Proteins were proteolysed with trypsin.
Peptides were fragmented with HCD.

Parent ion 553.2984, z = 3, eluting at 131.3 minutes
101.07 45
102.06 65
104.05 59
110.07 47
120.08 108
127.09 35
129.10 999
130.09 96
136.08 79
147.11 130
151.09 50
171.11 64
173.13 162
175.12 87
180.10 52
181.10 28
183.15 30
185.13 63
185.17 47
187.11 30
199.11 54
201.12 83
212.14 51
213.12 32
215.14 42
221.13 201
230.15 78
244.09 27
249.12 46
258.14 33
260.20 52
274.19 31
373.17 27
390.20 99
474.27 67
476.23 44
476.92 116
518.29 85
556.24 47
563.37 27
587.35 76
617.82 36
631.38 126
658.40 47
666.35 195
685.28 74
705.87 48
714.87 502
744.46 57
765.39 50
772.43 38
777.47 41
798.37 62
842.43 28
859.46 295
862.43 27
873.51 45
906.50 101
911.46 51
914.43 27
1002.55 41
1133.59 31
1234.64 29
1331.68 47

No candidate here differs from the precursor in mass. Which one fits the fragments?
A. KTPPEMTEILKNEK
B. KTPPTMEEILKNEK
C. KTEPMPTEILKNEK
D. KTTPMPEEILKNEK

KTPPTMEEILKNEK, labeled B. Compare the matched b and y ions: 14 for A, 16 for B, 11 for C and 11 for D.

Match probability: 99%
Peak annotations:
y1 +K: 147.11
y3 +NE: 390.20
y4 +K: 518.29
y5 +L: 631.38
y6 +I: 744.46
y7 +E: 873.51
y8 +E: 1002.55
y9 +M: 1133.59
y10 +T: 1234.64
y10++: 617.82
y11 +P: 1331.68
y11++: 666.35
y12++ +P: 714.87
y12+++: 476.92
y13++ +T: 765.39
b2 +KT: 230.15
b8: 914.43
y1-H2O: 129.10
y1-NH3: 130.09
y2-H2O: 258.14
y3-NH3: 373.17
y12-H2O++: 705.87
b2-H2O: 212.14
b2-NH3: 213.12
PPTME internal: 556.24
PPTMEE internal: 685.28
imm E: 102.06
imm M: 104.05